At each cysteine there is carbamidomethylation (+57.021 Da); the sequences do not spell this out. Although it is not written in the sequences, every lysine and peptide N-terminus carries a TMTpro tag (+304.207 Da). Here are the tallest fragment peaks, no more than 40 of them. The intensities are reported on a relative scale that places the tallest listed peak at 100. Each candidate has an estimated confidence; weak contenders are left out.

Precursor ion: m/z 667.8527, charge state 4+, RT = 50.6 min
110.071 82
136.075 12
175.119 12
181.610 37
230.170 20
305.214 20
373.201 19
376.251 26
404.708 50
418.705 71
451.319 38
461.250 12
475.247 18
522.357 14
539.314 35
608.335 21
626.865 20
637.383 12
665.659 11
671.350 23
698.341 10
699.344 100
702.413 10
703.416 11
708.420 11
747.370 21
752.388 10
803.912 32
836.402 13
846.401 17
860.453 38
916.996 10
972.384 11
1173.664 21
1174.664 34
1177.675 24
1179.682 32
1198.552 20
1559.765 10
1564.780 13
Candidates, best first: none found
Measured neutral mass: 2667.382 Da

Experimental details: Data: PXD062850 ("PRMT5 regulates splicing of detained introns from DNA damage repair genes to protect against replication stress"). The material is from Homo sapiens. Recorded for this sample: material: Merkel cell carcinoma cells. Digestion of the proteins employed trypsin. Run on Orbitrap Eclipse, fragmented with HCD.